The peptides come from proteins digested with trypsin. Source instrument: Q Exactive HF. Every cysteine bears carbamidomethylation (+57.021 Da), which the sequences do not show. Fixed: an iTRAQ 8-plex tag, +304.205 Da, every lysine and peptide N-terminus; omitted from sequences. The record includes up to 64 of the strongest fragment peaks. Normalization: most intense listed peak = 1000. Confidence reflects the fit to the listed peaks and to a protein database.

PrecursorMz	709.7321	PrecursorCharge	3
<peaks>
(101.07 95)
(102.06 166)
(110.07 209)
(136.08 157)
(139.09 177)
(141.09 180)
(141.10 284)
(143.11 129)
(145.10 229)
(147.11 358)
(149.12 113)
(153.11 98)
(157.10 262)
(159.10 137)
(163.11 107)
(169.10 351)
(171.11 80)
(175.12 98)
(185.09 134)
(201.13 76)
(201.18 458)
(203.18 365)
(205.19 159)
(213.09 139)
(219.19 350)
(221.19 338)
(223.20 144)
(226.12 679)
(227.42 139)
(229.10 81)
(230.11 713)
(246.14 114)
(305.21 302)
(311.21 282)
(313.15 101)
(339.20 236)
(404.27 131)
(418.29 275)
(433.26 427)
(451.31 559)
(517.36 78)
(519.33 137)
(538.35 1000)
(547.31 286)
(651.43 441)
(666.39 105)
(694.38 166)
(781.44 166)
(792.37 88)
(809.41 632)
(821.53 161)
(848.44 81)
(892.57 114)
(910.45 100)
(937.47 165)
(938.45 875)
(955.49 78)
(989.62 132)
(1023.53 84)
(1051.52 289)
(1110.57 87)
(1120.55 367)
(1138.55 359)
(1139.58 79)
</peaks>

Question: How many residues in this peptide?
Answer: Residue count: 14.

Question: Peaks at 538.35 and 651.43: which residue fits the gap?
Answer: The step is 113.08; leucine or isoleucine (L/I) has residue mass 113.08 and matches it.

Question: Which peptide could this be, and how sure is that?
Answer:
  QNFDELSPAGLISK 0.99

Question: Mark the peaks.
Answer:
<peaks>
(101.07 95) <imm. Q>
(102.06 166) <imm. E>
(110.07 209) <none>
(136.08 157) <none>
(139.09 177) <none>
(141.09 180) <none>
(141.10 284) <none>
(143.11 129) <none>
(145.10 229) <none>
(147.11 358) <none>
(149.12 113) <none>
(153.11 98) <none>
(157.10 262) <none>
(159.10 137) <none>
(163.11 107) <none>
(169.10 351) <none>
(171.11 80) <none>
(175.12 98) <none>
(185.09 134) <none>
(201.13 76) <none>
(201.18 458) <none>
(203.18 365) <none>
(205.19 159) <none>
(213.09 139) <none>
(219.19 350) <none>
(221.19 338) <none>
(223.20 144) <none>
(226.12 679) <int. PAG>
(227.42 139) <none>
(229.10 81) <none>
(230.11 713) <none>
(246.14 114) <none>
(305.21 302) <whole tag>
(311.21 282) <none>
(313.15 101) <none>
(339.20 236) <none>
(404.27 131) <none>
(418.29 275) <none>
(433.26 427) <b1>
(451.31 559) <y1>
(517.36 78) <none>
(519.33 137) <none>
(538.35 1000) <y2>
(547.31 286) <b2>
(651.43 441) <y3>
(666.39 105) <a3>
(694.38 166) <b3>
(781.44 166) <none>
(792.37 88) <b4-17>
(809.41 632) <b4>
(821.53 161) <y5>
(848.44 81) <none>
(892.57 114) <y6>
(910.45 100) <a5>
(937.47 165) <none>
(938.45 875) <b5>
(955.49 78) <none>
(989.62 132) <y7>
(1023.53 84) <a6>
(1051.52 289) <b6>
(1110.57 87) <none>
(1120.55 367) <b7-18>
(1138.55 359) <b7>
(1139.58 79) <none>
</peaks>